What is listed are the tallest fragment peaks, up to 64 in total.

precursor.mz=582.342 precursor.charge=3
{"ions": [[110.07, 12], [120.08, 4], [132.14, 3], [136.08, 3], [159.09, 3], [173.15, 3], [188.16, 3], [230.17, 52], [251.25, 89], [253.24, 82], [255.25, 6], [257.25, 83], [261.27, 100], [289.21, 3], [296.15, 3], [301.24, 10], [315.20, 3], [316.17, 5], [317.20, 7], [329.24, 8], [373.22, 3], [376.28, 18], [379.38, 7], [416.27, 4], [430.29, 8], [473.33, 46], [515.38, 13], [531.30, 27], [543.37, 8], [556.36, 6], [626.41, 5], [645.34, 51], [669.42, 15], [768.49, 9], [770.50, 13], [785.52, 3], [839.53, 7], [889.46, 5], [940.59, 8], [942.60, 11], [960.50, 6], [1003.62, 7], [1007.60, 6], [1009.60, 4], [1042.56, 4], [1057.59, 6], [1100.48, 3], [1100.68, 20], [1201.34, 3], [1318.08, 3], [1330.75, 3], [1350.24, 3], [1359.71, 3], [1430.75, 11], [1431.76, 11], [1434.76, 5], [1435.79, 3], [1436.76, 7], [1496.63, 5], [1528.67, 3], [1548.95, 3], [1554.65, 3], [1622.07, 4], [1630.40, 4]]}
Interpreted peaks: y1 = 376.28 | y2 = 473.33 | y5 = 785.52 | y7 = 1003.62 | y8 = 1100.68 | b1 = 317.20 | b2 = 416.27 | b3 = 531.30 | b4 = 645.34 | b6 = 889.46 | b7 = 960.50 | y4-NH3 = 669.42 | y5-NH3 = 768.49 | y6-NH3 = 839.53 | a1 = 289.21 | internal-PFA = 316.17 | F immonium = 120.08 | intact tag = 230.17
Rank 1: (+229.16)-SVDNPFAVGRPK(+229.16)
Confidence in the match: 99%
Modified residues: a TMT 6/10/11-plex tag on the N-terminus and a TMT 6/10/11-plex tag on K12; Formula: C73[13C]8H131N19[15N]2O21; Monoisotopic mass: 1744.0037 Da; Matched intensity: 33%; Bonds covered: 9 of 11; Taxon: Mytilus galloprovincialis; Observed mass: 1744.004 Da

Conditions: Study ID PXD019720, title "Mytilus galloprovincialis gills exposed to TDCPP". Sample organism: Mytilus galloprovincialis. Conditions of this sample: run type: fraction series; material: gills; mixed conditions: control, solvent control (acetone) and TDCPP 10 µg/L at 7 and 28 days; extract: high pH reversed-phase peptide fraction; fraction: fraction 7. Cleavage enzyme: trypsin. Data were collected on LTQ Orbitrap Elite.